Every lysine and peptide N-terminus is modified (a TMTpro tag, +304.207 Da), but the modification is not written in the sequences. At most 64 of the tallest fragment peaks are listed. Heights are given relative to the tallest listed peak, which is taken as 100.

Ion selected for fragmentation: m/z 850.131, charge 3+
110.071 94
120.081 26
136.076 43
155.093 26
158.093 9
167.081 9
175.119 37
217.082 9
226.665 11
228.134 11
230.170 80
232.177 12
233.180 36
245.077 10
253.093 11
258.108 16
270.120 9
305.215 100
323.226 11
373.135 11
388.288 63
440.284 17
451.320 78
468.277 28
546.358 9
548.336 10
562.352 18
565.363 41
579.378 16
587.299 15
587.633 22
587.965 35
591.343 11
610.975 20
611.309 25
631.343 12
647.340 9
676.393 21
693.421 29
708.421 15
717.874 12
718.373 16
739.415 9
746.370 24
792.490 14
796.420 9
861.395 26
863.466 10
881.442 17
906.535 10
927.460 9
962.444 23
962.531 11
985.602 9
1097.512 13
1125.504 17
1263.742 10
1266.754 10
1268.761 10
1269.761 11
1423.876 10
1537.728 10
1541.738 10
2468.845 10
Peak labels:
* 305.22 = whole tag
* 451.32 = y1
* 136.08 = immonium Y
* 468.28 = b1
* 861.40 = b4
* 746.37 = b3
* 962.44 = b5
* 562.35 = y2-NH3
* 1125.50 = b6
* 440.28 = a1
* 718.37 = a3
* 579.38 = y2
* 708.42 = y3
* 1097.51 = a6
* 631.34 = b2
* 1423.88 = y7
Possible identities:
1. YYDDTYPSVKEQK (0.99)
Modified residues: only the fixed ones
Calculated mass: 2547.3679 Da
Matched intensity: 33%
Observed mass: 2547.371 Da

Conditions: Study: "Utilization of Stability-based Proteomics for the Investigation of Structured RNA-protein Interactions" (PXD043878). Taxonomy: Homo sapiens. Recorded for this sample: strain: LNCaP; material: nuclear lysate. Protease used: trypsin. Peptides were fragmented with HCD and the spectra were recorded on Orbitrap Exploris 480.